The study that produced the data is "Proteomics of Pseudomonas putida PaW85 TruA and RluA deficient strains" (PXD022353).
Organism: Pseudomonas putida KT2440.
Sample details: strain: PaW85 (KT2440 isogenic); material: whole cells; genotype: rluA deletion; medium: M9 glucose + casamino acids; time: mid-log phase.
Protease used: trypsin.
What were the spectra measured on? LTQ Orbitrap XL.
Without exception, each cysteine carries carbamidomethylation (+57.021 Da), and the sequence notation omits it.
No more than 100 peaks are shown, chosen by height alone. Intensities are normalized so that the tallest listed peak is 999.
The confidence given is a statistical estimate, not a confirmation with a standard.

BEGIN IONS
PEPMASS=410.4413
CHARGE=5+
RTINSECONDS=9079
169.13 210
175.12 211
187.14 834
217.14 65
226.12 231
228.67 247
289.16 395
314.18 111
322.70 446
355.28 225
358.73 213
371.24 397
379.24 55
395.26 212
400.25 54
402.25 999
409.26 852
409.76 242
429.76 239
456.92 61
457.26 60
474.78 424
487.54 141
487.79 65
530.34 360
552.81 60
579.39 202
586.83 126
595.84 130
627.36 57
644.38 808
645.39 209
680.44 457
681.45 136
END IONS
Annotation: 175.12 is y1 +R | 289.16 is y2 +N | 402.25 is y3 +L | 530.34 is y4 +K | 644.38 is y5 +N | 322.70 is y5++ | 379.24 is y6++ +I | 429.76 is y7++ +T | 456.92 is y11+++ | 371.24 is b3 +TIR | 680.44 is b6 +IPV | 474.78 is b8++ +HM | 595.84 is b10++ +IE | 627.36 is y5-NH3 | 314.18 is y5-NH3++ | 400.25 is b7-H2O++ | 586.83 is b10-H2O++ | 187.14 is a2 | 457.26 is y11+++ isotope | 645.39 is y5 isotope | 681.45 is b6 isotope
Top candidate: TIRIPVHMIETINKLNR - 99%
Chemical formula: C90H158N28O24S
Theoretical neutral mass: 2047.1724 Da
Intensity explained: 69%
Taxon: Pseudomonas putida